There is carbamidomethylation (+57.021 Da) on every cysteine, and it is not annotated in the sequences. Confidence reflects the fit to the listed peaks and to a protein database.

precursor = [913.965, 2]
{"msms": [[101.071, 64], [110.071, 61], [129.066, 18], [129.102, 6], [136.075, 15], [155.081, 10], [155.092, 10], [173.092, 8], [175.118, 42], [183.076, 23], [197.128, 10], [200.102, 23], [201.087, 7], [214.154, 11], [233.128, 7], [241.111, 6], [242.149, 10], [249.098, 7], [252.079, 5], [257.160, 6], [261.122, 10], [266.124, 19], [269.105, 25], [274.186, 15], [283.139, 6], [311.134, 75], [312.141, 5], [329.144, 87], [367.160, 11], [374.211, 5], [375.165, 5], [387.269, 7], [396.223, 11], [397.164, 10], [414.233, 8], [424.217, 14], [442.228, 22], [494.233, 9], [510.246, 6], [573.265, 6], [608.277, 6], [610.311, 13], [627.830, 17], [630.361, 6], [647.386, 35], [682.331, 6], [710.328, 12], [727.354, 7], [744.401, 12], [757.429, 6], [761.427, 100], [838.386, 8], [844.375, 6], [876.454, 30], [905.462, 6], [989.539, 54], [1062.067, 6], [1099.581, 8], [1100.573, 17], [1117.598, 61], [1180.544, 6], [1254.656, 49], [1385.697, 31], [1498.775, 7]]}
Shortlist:
#1 EAQIMHQLDNPYIVR (confidence 99%)
PTMs: none
Calculated mass: 1825.9145 Da
Explained intensity: 87%
Source protein: Tyrosine-protein kinase ZAP-70 (ZAP70, P43403)
Location: 386-400
Precursor neutral mass: 1825.915 Da
Order taken from the database: E1-A2, P11-Y12
Peaks accounted for: 101.071 immonium Q, 110.071 immonium H, 136.075 immonium Y, 173.092 a2, 175.118 y1, 183.076 b2-18, 200.102 AQ internal, 201.087 b2, 214.154 QI-28 internal, 233.128 PY-28 internal, 241.111 MH-28 internal, 242.149 QI internal, 257.160 y2-17, 261.122 PY internal, 266.124 HQ internal, 269.105 MH internal, 274.186 y2, 311.134 b3-18, 329.144 b3, 375.165 NPY internal, 387.269 y3, 397.164 MHQ internal, 414.233 a4, 424.217 b4-18, 442.228 b4, 494.233 HQLD internal, 510.246 QIMH internal, 573.265 b5, 627.830 y10(2+), 630.361 y5-17, 647.386 y5, 682.331 a6, 710.328 b6, 744.401 y6-17, 761.427 y6, 838.386 b7, 876.454 y7, 989.539 y8, 1099.581 y9-18, 1100.573 y9-17, 1117.598 y9, 1180.544 b10, 1254.656 y10, 1385.697 y11, 1498.775 y12

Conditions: In terms of species, the sample is from Homo sapiens. Recorded for this sample: strain: SW480; material: cells; extract: cytoplasmic fraction; treatment: KP772; method: shotgun LC-MS/MS, Q Exactive. The proteins underwent trypsin digestion. Fragmentation by HCD.